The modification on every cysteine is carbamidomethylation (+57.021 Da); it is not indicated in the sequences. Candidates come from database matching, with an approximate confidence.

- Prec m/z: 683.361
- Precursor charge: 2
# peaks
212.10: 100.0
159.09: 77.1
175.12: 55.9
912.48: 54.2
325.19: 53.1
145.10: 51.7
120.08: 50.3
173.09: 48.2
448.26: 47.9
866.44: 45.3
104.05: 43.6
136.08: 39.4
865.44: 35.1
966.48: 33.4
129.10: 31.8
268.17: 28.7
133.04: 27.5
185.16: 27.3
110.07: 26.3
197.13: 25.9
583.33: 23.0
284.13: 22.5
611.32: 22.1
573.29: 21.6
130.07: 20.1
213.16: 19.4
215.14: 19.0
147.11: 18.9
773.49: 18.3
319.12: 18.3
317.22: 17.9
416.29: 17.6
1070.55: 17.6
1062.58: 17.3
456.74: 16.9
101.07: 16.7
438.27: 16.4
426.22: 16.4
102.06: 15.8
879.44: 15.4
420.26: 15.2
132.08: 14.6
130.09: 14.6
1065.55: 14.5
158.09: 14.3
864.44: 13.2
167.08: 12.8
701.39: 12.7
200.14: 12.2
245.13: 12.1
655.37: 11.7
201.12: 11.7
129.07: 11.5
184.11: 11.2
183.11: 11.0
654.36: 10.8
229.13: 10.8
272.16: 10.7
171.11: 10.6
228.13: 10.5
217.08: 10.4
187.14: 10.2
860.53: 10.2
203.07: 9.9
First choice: TAMSDSPFIVGLK
ID confidence: almost certain, 99%
Lower-ranked matches: n/a
Modified residues: none
Elemental formula: C61H100N14O19S
Monoisotopic mass: 1364.7010 Da
Explained intensity: 22%
Bonds covered: 7 of 12
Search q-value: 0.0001
Protein: non-specific serine/threonine protein kinase (stk-10, V5IQP2)
Observed mass: 1364.707 Da
Order not fixed by the main ion series: T1-A2, S4-D5, P7-I9, G11-L12
Fragment annotation: 147.11 y1 +K; 317.22 y3 +GL; 416.29 y4 +V; 773.49 y7 +PFI; 860.53 y8 +S; 1062.58 y10 +SD; 173.09 b2 +TA; 129.10 y1-H2O; 130.09 y1-NH3; 145.10 a2; 104.05 immonium M; 120.08 immonium F

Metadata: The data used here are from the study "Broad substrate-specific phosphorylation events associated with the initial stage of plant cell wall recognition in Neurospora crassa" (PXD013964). The sample was prepared from Neurospora crassa. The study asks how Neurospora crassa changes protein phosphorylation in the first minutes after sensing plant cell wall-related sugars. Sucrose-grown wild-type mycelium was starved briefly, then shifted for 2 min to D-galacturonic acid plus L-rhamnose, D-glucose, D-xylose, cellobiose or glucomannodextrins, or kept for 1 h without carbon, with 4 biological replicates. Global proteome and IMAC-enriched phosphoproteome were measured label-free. Conditions of this sample: strain: FGSC 2489; genotype: wild type; medium: Vogel's salts, pre-grown on 2% sucrose; treatment: glucomannodextrins; dose: 2 mM; time: 2 minute. Digestion enzyme: trypsin. Tandem mass spectra were obtained on Q Exactive.